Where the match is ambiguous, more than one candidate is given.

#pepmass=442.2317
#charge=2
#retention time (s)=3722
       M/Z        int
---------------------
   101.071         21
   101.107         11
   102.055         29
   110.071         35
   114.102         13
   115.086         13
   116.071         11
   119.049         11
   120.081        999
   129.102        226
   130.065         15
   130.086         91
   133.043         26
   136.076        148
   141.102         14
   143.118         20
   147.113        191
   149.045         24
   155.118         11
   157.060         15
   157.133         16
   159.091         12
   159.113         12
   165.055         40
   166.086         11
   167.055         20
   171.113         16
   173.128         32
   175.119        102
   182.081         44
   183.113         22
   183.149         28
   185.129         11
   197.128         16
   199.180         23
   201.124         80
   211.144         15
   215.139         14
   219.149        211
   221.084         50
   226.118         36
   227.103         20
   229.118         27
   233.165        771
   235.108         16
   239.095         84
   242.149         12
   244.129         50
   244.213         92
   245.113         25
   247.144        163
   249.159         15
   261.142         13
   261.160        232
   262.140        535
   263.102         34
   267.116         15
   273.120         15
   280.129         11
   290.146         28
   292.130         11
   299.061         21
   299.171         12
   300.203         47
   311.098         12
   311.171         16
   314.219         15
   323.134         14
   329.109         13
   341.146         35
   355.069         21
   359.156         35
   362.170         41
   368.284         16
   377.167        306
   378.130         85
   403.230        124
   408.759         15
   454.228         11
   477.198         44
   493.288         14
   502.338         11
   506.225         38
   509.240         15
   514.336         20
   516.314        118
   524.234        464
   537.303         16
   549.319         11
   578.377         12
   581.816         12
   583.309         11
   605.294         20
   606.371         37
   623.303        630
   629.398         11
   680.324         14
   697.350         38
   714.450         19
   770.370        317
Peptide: LFVFDDK [almost certain, 99%]
Mods: none; Molecular formula: C43H62N8O12; Calculated monoisotopic mass: 882.4487 Da; Precursor mass error: +0.1 ppm; Explained intensity: 73%; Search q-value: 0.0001; Taxon: Entamoeba histolytica; Order not shown by the fragments: none
Ion assignments:
K immonium 101.107
F immonium 120.081
y1-H2O 129.102
y1-NH3 130.086
y1 147.113
internal FV-CO 219.149
a2 233.165
internal FD-CO 235.108
y2-H2O 244.129
y2-NH3 245.113
internal FV 247.144
b2 261.160
y2 262.140
internal FD 263.102
y3-H2O 359.156
internal VFD 362.170
y3 377.167
internal FDD 378.130
internal VFDD 477.198
y4-H2O 506.225
internal FVFD 509.240
y4 524.234
y5-H2O 605.294
y5 623.303
y6 770.370
Likely interfering peptide: DLKPENILLDR/3 at m/z 442.59, with y1 175.119, b2 229.118, y2 290.146, y3 403.230, y4 516.314, b5 583.309, y5 629.398, b6 697.350

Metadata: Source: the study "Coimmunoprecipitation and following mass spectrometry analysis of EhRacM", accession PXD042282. Organism: Entamoeba histolytica HM-1:IMSS. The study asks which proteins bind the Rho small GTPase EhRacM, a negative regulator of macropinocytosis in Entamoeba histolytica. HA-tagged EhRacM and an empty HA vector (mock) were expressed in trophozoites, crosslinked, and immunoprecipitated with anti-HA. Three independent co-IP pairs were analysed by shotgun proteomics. The sample: strain: HM-1:IMSS; material: trophozoites; genotype: empty vector (pEhEx-HA mock); treatment: DSP crosslinking; medium: BIS medium; extract: anti-HA co-immunoprecipitation eluate. Protein digestion was performed with trypsin. The instrument used was Orbitrap Fusion Lumos.